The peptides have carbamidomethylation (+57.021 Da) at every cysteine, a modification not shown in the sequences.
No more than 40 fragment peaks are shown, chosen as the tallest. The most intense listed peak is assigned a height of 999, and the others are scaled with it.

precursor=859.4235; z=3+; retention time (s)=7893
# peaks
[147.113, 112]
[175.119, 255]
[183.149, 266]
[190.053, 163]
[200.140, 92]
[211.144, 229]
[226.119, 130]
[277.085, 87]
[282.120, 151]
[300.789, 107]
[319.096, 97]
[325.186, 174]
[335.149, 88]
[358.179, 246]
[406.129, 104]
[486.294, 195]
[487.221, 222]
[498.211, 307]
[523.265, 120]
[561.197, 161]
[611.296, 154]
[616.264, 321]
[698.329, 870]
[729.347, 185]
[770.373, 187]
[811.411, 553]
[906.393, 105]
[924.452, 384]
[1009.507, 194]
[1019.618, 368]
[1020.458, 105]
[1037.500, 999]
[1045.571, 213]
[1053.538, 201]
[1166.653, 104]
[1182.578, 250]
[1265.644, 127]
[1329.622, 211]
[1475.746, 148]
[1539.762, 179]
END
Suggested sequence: GSHIQENTGIPLM[+15.9949]EELISIYCR, high
Formula: C110H178N30O37S2
Share of listed intensity explained: 72%
Backbone bonds with an ion: 12 of 21
From protein: Acyl-CoA dehydrogenase family member 11 (Acad11, B3DMA2)
Measured neutral mass: 2575.249 Da
Ion assignments: {"1037.500": "b10", "698.329": "y5", "811.411": "y6", "616.264": "int(PLM[+15.9949]EE)", "498.211": "y3", "183.149": "int(IP-CO)", "175.119": "y1", "1182.578": "y9", "358.179": "int(PLM[+15.9949])", "211.144": "int(IP)", "487.221": "int(PLM[+15.9949]E)", "1329.622": "y10", "1053.538": "y8", "1009.507": "a10", "770.373": "y12^2+", "729.347": "int(PLM[+15.9949]EEL)", "1539.762": "y12", "611.296": "y4", "282.120": "b3", "1475.746": "y12-CH4SO", "523.265": "b5", "906.393": "b9-H2O", "406.129": "int(M[+15.9949]EE)", "335.149": "y2", "277.085": "int(M[+15.9949]E)"}

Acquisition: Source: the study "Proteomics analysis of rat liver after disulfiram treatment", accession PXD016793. The biological material was derived from Rattus norvegicus. Experimental condition: strain: Sprague-Dawley; material: liver; treatment: disulfiram; dose: 100 mg/kg body weight; medium: standard diet; time: 12 weeks. The protease used was trypsin. Acquisition details: instrument Q Exactive, fragmentation HCD.